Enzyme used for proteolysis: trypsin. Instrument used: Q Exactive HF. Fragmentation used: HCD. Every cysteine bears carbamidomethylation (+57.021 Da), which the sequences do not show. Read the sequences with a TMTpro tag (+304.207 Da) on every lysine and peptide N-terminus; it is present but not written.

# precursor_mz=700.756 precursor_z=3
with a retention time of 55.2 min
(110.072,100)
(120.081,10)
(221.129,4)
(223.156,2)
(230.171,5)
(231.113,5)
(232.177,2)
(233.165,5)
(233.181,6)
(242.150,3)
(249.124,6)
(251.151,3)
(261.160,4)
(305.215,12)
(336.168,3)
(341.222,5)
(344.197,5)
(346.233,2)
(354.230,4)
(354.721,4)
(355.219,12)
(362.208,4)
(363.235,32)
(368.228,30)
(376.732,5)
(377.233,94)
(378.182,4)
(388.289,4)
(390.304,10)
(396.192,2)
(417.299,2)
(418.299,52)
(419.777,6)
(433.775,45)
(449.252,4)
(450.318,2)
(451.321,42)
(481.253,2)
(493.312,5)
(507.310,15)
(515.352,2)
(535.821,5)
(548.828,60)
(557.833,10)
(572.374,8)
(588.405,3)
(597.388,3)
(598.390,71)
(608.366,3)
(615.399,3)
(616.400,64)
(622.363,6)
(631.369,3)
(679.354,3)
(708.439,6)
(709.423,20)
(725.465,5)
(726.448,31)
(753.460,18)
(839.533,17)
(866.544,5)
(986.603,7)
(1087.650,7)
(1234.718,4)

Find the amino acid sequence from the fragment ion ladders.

Converting the precursor at m/z 700.756 (3+) to neutral mass gives 2099.246 Da.

y ladder (C-terminus first), start = water + proton (19.018):
y1 451.321: +432.303 = K(+304.21)
y2 598.390: +147.069 = F
y3 726.448: +128.058 = Q
y4 839.533: +113.085 = L/I
y5 986.603: +147.070 = F
y6 1087.650: +101.047 = T
y7 1234.718: +147.068 = F
Subtract the last y ion from the whole peptide (MH+): 865.54 = a gap that fits E + K(+304.21), after taking off the terminal +304.21 (order open)

b series, N-terminal end first, starting from the mass of a proton (1.007):
b1 418.299: +417.292 = L/I with the terminal +304.21
b2 515.352: +97.053 = P
b3 616.400: +101.048 = T
b4 753.460: +137.060 = H
b5 866.544: +113.084 = L/I

Peptide matched to the spectrum: IPTHLFTFIQFK, computed mass 2099.243 Da. Telling L from I takes more than these masses.

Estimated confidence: 0.99
Assignments: 110.072: imm H; 120.081: imm F; 221.129: FT-CO internal; 223.156: HL-CO internal; 231.113: FT-H2O internal; 233.165: LF-CO internal; 242.150: IQ internal; 249.124: FT internal; 251.151: HL internal; 261.160: LF internal; 305.215: whole tag; 336.168: PTH internal; 344.197: LFT-H2O internal; 362.208: LFT internal; 368.228: b4-H2O++; 377.233: b4++; 378.182: FTF-H2O internal; 390.304: a1; 396.192: FTF internal; 418.299: b1; 433.775: b5++; 449.252: PTHL internal; 451.321: y1; 507.310: b6++; 515.352: b2; 535.821: y6-NH3++; 548.828: b7-H2O++; 557.833: b7++; 588.405: a3; 598.390: y2; 616.400: b3; 622.363: b8-H2O++; 631.369: b8++; 708.439: y3-H2O; 709.423: y3-NH3; 725.465: a4; 726.448: y3; 753.460: b4; 839.533: y4; 866.544: b5; 986.603: y5; 1087.650: y6; 1234.718: y7